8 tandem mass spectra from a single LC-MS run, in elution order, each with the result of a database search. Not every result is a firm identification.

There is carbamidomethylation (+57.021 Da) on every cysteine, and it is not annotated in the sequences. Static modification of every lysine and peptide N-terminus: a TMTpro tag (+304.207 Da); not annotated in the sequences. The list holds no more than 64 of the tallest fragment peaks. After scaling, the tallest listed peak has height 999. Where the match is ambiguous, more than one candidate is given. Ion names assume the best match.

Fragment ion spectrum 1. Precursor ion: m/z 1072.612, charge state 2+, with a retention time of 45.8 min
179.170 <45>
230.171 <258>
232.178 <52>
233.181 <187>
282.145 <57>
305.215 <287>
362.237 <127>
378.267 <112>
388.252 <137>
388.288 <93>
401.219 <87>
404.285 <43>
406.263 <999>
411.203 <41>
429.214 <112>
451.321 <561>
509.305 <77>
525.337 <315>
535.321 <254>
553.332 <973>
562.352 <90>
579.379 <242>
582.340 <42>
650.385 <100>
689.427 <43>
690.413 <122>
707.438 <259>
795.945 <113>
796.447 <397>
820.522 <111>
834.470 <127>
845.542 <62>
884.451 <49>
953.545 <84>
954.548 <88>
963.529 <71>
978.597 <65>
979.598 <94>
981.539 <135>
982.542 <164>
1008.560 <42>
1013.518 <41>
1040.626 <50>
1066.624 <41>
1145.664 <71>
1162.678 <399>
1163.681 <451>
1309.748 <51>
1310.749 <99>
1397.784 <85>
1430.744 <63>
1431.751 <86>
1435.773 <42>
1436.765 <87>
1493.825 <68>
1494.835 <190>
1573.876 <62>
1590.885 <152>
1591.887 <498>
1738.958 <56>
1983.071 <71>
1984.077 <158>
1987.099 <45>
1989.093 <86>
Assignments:
451.321: y1
579.379: y2
707.438: y3
820.522: y4
978.597: y6
1162.678: y8
1309.748: y9
1493.825: y11
1590.885: y12
795.945: y12(2+)
406.263: b1
553.332: b2
650.385: b3
834.470: b5
981.539: b6
1436.765: b11
562.352: y2-NH3
689.427: y3-H2O
690.413: y3-NH3
535.321: b2-H2O
963.529: b6-H2O
378.267: a1
525.337: a2
953.545: a6
282.145: internal PPS
429.214: internal FPPS
305.215: tag ion
796.447: y12(2+) iso1
954.548: a6 iso1
979.598: y6 iso1
982.542: b6 iso1
1163.681: y8 iso1
1310.749: y9 iso1
1494.835: y11 iso1
1591.887: y12 iso1
Rank 1: TFPPSFPSGTIQQK as its M+1 isotope [99%]
Modified residues: only the fixed ones
Bonds covered: 10 of 13
Taxon: Homo sapiens

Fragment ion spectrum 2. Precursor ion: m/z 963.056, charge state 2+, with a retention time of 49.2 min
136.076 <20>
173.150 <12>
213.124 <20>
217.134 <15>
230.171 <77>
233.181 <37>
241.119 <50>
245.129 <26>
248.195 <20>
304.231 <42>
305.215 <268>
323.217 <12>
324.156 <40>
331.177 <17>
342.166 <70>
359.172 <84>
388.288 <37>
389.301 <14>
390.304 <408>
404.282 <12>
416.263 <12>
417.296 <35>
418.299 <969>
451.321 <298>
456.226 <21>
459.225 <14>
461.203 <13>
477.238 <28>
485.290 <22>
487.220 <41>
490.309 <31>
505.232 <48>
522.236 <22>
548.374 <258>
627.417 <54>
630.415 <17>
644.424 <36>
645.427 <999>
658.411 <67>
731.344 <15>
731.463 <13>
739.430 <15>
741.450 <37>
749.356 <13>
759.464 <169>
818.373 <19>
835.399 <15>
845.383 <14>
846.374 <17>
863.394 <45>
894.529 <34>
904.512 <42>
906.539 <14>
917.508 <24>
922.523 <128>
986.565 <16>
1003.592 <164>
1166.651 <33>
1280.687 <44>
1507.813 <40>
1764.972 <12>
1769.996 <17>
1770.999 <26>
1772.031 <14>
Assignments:
451.321: y1
548.374: y2
645.427: y3
906.539: y5
1003.592: y6
1507.813: y10
418.299: b1
658.411: b3
759.464: b4
922.523: b5
1166.651: b7
1280.687: b8
627.417: y3-H2O
986.565: y6-NH3
741.450: b4-H2O
904.512: b5-H2O
390.304: a1
630.415: a3
731.463: a4
894.529: a5
213.124: internal PE[Methyl]-CO
217.134: internal PF-CO
241.119: internal PE[Methyl]
245.129: internal PF
324.156: internal PE[Methyl]T-H2O
342.166: internal PE[Methyl]T
359.172: internal PFN
456.226: internal PFNP
505.232: internal PE[Methyl]TY
522.236: internal YPFN
749.356: internal PE[Methyl]TYPF
136.076: imm(Y)
305.215: tag ion
Rank 1: IPE[Methyl]TYPFNPPK [90%]
Modified residues: methylation on E3
Bonds covered: 9 of 10
Taxon: Homo sapiens

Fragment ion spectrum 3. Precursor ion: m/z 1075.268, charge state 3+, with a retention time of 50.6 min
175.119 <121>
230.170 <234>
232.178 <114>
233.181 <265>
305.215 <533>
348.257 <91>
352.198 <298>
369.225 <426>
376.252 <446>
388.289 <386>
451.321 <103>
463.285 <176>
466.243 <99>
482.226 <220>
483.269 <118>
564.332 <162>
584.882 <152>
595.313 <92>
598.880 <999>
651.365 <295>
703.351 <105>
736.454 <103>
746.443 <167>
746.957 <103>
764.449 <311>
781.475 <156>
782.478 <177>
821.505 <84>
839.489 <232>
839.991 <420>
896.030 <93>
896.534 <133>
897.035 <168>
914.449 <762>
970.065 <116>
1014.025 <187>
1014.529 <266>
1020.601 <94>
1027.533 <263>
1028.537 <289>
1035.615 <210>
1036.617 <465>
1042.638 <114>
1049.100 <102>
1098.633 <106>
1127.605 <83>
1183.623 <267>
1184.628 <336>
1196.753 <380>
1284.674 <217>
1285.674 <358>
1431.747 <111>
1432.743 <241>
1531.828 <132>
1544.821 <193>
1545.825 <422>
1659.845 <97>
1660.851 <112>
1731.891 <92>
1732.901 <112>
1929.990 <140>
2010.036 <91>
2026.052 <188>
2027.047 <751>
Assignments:
175.119: y1
369.225: y3
483.269: y4
703.351: y6
914.449: y8
1027.533: y9
1183.623: y11
1284.674: y12
1431.747: y13
1544.821: y14
1659.845: y15
2026.052: y19
376.252: b1
463.285: b2
564.332: b3
651.365: b4
764.449: b5
1196.753: b6
598.880: b6(2+)
839.489: b11(2+)
896.030: b12(2+)
352.198: y3-NH3
466.243: y4-NH3
348.257: a1
736.454: a5
482.226: internal PPTAD
595.313: internal PPTADL
305.215: tag ion
839.991: b11(2+) iso1
896.534: b12(2+) iso1
897.035: b12(2+) iso2
1028.537: y9 iso1
1184.628: y11 iso1
1285.674: y12 iso1
1432.743: y13 iso1
1545.825: y14 iso1
1660.851: y15 iso1
2027.047: y19 iso1
Rank 1: ASTSLKPPTADLFTGVLPNGYNPPR as its M+2 isotope [99%]
Modified residues: only the fixed ones
Bonds covered: 17 of 24
Taxon: Homo sapiens

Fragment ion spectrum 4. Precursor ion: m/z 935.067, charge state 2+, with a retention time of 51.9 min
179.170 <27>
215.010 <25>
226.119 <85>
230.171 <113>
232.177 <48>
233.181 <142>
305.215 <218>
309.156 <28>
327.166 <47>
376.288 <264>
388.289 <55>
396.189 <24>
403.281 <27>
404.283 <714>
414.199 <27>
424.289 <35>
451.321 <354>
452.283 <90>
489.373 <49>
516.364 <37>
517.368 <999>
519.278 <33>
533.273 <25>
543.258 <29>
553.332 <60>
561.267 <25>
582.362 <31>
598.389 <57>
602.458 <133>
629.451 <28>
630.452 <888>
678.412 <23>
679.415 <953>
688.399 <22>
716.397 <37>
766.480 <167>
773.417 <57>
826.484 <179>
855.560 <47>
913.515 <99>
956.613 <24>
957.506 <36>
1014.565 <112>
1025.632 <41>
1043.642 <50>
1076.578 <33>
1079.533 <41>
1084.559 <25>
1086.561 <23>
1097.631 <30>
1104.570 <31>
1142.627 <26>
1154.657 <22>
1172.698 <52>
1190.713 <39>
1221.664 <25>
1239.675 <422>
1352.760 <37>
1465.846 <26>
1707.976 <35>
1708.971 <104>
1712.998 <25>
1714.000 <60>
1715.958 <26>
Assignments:
451.321: y1
582.362: y2
679.415: y3
826.484: y4
913.515: y5
1014.565: y6
1142.627: y7
1239.675: y8
1352.760: y9
1465.846: y10
404.283: b1
517.368: b2
630.452: b3
855.560: b5
956.613: b6
1043.642: b7
1190.713: b8
1221.664: y8-H2O
1025.632: b7-H2O
1172.698: b8-H2O
376.288: a1
489.373: a2
602.458: a3
226.119: internal PQ
309.156: internal PQT-H2O
327.166: internal PQT
414.199: internal PQTS
561.267: internal PQTSF
305.215: tag ion
Rank 1: VLLPQTSFPMK [99%]
Modified residues: only the fixed ones
Bonds covered: 10 of 10
Taxon: Homo sapiens
Cleavage: one end was not made by the enzyme

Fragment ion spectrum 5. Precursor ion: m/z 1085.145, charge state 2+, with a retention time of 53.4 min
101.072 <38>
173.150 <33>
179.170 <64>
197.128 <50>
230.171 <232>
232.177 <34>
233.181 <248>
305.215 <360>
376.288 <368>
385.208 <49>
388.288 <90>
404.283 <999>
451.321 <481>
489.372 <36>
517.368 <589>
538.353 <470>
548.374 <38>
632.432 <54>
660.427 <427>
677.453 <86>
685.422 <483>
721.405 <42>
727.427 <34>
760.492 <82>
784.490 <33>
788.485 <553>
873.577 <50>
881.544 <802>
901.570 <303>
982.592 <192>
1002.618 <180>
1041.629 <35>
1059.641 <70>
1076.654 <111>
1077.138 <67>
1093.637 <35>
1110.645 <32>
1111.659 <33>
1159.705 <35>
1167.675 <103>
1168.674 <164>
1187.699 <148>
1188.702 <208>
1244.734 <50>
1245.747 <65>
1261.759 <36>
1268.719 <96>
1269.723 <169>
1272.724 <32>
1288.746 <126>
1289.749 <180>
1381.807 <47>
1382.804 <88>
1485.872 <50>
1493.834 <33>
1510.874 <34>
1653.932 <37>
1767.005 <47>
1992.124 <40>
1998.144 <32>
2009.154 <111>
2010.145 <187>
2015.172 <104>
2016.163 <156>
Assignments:
451.321: y1
538.353: y2
685.422: y3
784.490: y4
881.544: y5
982.592: y6
1110.645: y7
1167.675: y8
1268.719: y9
1381.807: y10
404.283: b1
517.368: b2
660.427: b3
788.485: b4
901.570: b5
1002.618: b6
1059.641: b7
1187.699: b8
1288.746: b9
1041.629: b7-H2O
376.288: a1
489.372: a2
632.432: a3
760.492: a4
873.577: a5
1159.705: a8
197.128: internal PV
385.208: internal LE[Methyl]Q
101.072: imm(Q)
305.215: tag ion
1188.702: b8 iso1
1289.749: b9 iso1
Rank 1: VLE[Methyl]QLTGQTPVFSK [90%]
Modified residues: methylation on E3
Bonds covered: 13 of 13
Taxon: Homo sapiens

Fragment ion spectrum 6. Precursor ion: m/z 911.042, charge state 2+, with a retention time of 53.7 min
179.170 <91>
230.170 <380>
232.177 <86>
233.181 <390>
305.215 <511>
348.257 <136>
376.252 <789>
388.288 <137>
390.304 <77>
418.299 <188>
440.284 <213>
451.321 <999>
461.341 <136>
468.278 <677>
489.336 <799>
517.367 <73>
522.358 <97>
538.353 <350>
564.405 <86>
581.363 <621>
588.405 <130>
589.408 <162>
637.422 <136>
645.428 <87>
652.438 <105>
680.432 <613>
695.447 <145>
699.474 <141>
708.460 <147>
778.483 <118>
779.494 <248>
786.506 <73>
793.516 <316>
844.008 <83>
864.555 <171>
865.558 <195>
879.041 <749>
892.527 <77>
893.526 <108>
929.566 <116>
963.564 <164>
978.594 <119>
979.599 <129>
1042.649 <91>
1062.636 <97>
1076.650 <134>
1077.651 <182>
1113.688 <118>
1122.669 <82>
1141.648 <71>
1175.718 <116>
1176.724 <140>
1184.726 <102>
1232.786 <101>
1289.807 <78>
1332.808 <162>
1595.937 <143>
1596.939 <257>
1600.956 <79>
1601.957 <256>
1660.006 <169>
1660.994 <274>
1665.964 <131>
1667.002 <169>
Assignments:
451.321: y1
695.447: y3
468.278: b1
581.363: b2
680.432: b3
793.516: b4
864.555: b5
978.594: b6
778.483: y4-CH4SO
892.527: y5-CH4SO
963.564: y6-CH4SO
1076.650: y7-CH4SO
1175.718: y8-CH4SO
440.284: a1
652.438: a3
305.215: tag ion
865.558: b5 iso1
893.526: y5-CH4SO iso1
979.599: b6 iso1
1077.651: y7-CH4SO iso1
1176.724: y8-CH4SO iso1
Rank 1: YLVLANM[Oxidation]LMK as its M+1 isotope [95%]
Modified residues: oxidation on M7
Bonds covered: 8 of 9
Taxon: Homo sapiens

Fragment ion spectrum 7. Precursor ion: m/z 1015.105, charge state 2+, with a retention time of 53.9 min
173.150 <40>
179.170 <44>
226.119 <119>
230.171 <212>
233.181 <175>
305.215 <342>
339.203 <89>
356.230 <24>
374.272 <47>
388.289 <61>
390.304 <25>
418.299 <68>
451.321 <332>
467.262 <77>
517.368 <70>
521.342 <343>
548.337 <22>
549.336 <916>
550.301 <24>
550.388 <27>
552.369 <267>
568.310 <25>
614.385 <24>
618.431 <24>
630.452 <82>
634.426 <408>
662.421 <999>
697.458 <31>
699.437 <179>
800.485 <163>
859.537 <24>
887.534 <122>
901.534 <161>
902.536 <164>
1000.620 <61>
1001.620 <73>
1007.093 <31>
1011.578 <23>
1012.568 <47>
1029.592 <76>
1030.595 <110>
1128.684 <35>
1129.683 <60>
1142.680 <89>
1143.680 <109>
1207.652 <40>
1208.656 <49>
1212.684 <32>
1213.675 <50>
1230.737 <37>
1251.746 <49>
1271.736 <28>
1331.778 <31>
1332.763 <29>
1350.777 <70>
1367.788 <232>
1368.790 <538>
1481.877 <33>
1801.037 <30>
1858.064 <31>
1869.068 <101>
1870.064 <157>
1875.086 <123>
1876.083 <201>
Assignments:
451.321: y1
552.369: y2
699.437: y3
800.485: y4
901.534: y5
1029.592: y6
1142.680: y7
1367.788: y9
549.336: b2
662.421: b3
887.534: b5
1000.620: b6
1128.684: b7
1011.578: y6-H2O
1012.568: y6-NH3
374.272: a1
521.342: a2
634.426: a3
859.537: a5
226.119: internal PQ
339.203: internal LPQ
467.262: internal PQLQ
568.310: internal PQLQT
305.215: tag ion
902.536: y5 iso1
1001.620: b6 iso1
1143.680: y7 iso1
Rank 1: PFLPQLQTTFTK [99%]
Modified residues: only the fixed ones
Bonds covered: 9 of 11
Taxon: Homo sapiens

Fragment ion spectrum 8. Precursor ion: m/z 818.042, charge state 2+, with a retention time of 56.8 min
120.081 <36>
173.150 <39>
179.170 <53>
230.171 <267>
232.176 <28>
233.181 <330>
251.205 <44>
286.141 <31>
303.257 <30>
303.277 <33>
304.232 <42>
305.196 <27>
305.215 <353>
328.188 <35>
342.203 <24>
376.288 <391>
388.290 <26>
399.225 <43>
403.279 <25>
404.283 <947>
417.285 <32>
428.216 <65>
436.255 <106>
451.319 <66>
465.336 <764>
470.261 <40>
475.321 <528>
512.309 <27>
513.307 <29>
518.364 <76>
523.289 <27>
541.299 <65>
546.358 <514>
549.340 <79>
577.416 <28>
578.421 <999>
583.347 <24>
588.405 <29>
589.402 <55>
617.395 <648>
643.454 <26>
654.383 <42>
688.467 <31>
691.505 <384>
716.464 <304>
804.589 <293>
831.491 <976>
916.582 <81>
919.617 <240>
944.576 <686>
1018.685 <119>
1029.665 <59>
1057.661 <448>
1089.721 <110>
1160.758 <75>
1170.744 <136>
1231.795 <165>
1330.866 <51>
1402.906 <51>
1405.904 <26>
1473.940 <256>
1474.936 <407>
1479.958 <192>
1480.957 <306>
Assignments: no ion series assigned
Rank 1: unknown

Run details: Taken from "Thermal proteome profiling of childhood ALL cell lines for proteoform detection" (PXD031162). Sample: Homo sapiens. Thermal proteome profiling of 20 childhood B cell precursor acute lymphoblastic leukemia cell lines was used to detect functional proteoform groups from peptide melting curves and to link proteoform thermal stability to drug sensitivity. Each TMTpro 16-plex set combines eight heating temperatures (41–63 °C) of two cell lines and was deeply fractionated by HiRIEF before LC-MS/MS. Sample conditions: material: cells; health: childhood B cell precursor acute lymphoblastic leukemia; extract: soluble protein after heat treatment; fraction: 56. Cleaved with trypsin. Data were collected with HCD fragmentation on Q Exactive HF.